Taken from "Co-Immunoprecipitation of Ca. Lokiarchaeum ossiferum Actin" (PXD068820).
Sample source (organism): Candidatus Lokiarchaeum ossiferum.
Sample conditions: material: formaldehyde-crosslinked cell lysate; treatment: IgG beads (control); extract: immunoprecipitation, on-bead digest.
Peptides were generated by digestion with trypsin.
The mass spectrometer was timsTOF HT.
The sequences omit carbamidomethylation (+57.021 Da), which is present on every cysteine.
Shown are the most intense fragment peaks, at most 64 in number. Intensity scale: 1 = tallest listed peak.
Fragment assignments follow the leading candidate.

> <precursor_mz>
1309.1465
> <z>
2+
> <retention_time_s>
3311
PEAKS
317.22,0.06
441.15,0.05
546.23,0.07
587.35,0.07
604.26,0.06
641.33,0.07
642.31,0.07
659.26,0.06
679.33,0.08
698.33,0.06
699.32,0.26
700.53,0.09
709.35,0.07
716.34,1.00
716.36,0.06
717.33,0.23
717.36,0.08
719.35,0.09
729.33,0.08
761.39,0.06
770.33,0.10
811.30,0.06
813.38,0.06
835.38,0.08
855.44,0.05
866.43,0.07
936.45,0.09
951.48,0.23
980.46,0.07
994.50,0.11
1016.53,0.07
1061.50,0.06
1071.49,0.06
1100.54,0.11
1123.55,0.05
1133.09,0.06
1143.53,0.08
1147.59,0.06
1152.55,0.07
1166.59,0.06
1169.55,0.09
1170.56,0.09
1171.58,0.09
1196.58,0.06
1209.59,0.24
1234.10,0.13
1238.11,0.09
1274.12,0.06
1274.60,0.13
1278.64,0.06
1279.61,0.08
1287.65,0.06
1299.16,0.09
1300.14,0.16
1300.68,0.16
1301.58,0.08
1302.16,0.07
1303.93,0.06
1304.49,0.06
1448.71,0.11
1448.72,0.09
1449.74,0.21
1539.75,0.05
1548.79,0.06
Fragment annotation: 317.22 y3 +GLK | 1448.72 y14 | 951.48 y18 2+ | 1100.54 y22 2+ | 1209.59 y24 2+ +SM | 546.23 b6 | 716.34 b8 +GI | 813.38 b9 +P | 1169.55 b12 +QEV | 716.36 y7-H2O | 717.36 y7-NH3 | 698.33 b8-H2O | 699.32 b8-NH3 | 1152.55 b12-NH3 | 1300.14 precursor-H2O 2+
Possible sequences: {"QASMGAGIPQEVPASTINMICGSGLK": "60%"}